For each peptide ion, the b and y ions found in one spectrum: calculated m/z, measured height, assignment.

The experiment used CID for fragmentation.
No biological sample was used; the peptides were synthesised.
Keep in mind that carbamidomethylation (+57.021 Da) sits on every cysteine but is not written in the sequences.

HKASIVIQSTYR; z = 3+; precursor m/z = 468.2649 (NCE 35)
169.103 / 0.01 (b(3)²⁺)
169.595 / 0.01 (y(2)²⁺)
175.119 / 0.04 (y(1))
220.119 / 0.01 (y(3)²⁺)
263.635 / 0.01 (y(4)²⁺)
266.161 / 0.02 (b(2))
269.161 / 0.01 (b(5)²⁺)
318.695 / 0.45 (b(6)²⁺)
327.664 / 0.17 (y(5)²⁺)
337.198 / 0.02 (b(3))
338.182 / 0.12 (y(2))
375.237 / 0.78 (b(7)²⁺)
384.206 / 0.41 (y(6)²⁺)
424.230 / 0.03 (b(4))
433.740 / 0.07 (y(7)²⁺)
439.230 / 0.66 (y(3))
439.266 / 0.66 (b(8)²⁺)
482.782 / 0.09 (b(9)²⁺)
490.282 / 0.02 (y(8)²⁺)
526.262 / 1.00 (y(4))
533.306 / 0.03 (b(10)²⁺)
533.798 / 0.03 (y(9)²⁺)
537.314 / 0.10 (b(5))
569.317 / 0.01 (y(10)²⁺)
614.838 / 0.02 (b(11)²⁺)
633.364 / 0.02 (y(11)²⁺)
636.383 / 0.56 (b(6))
654.321 / 0.95 (y(5))
749.467 / 0.22 (b(7))
767.405 / 0.28 (y(6))
866.473 / 0.02 (y(7))
877.525 / 0.01 (b(8))

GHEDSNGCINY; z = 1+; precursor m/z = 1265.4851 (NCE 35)
409.208 / 0.01 (y(3))
439.157 / 0.02 (b(4))
526.189 / 0.03 (b(5))
569.239 / 0.02 (y(4))
626.260 / 0.01 (y(5))
640.232 / 0.10 (b(6))
697.254 / 0.11 (b(7))
740.303 / 0.04 (y(6))
827.335 / 0.07 (y(7))
857.284 / 0.35 (b(8))
942.362 / 0.17 (y(8))
970.368 / 0.92 (b(9))
1071.405 / 0.11 (y(9))
1084.411 / 1.00 (b(10))
1208.464 / 0.05 (y(10))

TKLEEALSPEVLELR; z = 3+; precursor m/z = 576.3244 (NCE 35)
172.121 / 0.01 (b(3)²⁺)
175.119 / 0.01 (y(1))
230.150 / 0.01 (b(2))
265.668 / 0.01 (y(4)²⁺)
288.203 / 0.06 (y(2))
301.163 / 0.01 (b(5)²⁺)
315.203 / 0.02 (y(5)²⁺)
336.682 / 0.01 (b(6)²⁺)
343.234 / 0.01 (b(3))
379.724 / 0.01 (y(6)²⁺)
393.224 / 0.04 (b(7)²⁺)
417.246 / 0.13 (y(3))
428.250 / 1.00 (y(7)²⁺)
436.740 / 0.12 (b(8)²⁺)
471.766 / 0.28 (y(8)²⁺)
472.277 / 0.15 (b(4))
485.266 / 0.01 (b(9)²⁺)
528.308 / 0.02 (y(9)²⁺)
530.330 / 0.18 (y(4))
549.787 / 0.07 (b(10)²⁺)
599.322 / 0.12 (b(11)²⁺)
601.319 / 0.02 (b(5))
628.348 / 0.01 (y(11)²⁺)
629.398 / 0.11 (y(5))
655.864 / 0.09 (b(12)²⁺)
672.356 / 0.05 (b(6))
720.385 / 0.05 (b(13)²⁺)
749.412 / 0.02 (y(13)²⁺)
758.441 / 0.04 (y(6))
776.927 / 0.01 (b(14)²⁺)
785.440 / 0.21 (b(7))
855.493 / 0.23 (y(7))
872.472 / 0.37 (b(8))
942.525 / 0.07 (y(8))
969.525 / 0.01 (b(9))
1055.609 / 0.01 (y(9))
1098.568 / 0.02 (b(10))
1197.636 / 0.01 (b(11))
1255.689 / 0.01 (y(11))

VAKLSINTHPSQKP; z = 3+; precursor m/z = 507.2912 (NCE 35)
171.113 / 0.02 (b(2))
230.132 / 0.01 (y(4)²⁺)
244.166 / 0.02 (y(2))
250.166 / 0.01 (b(5)²⁺)
278.658 / 0.02 (y(5)²⁺)
299.208 / 0.04 (b(3))
306.708 / 0.01 (b(6)²⁺)
347.188 / 0.01 (y(6)²⁺)
363.729 / 0.01 (b(7)²⁺)
372.224 / 0.01 (y(3))
397.711 / 0.03 (y(7)²⁺)
412.292 / 0.12 (b(4))
414.253 / 0.01 (b(8)²⁺)
454.733 / 0.03 (y(8)²⁺)
482.782 / 0.12 (b(9)²⁺)
499.324 / 0.02 (b(5))
511.275 / 0.01 (y(9)²⁺)
531.309 / 0.01 (b(10)²⁺)
554.791 / 0.28 (y(10)²⁺)
556.309 / 0.27 (y(5))
574.825 / 0.02 (b(11)²⁺)
611.333 / 0.40 (y(11)²⁺)
612.408 / 0.07 (b(6))
638.854 / 0.18 (b(12)²⁺)
675.380 / 0.24 (y(12)²⁺)
702.902 / 1.00 (b(13)²⁺)
710.899 / 0.06 (y(13)²⁺)
726.451 / 0.02 (b(7))
794.416 / 0.05 (y(7))
827.499 / 0.03 (b(8))
908.458 / 0.01 (y(8))
964.557 / 0.07 (b(9))
1021.543 / 0.01 (y(9))
1061.610 / 0.01 (b(10))
1108.575 / 0.01 (y(10))
1148.642 / 0.01 (b(11))
1221.659 / 0.01 (y(11))
1276.701 / 0.01 (b(12))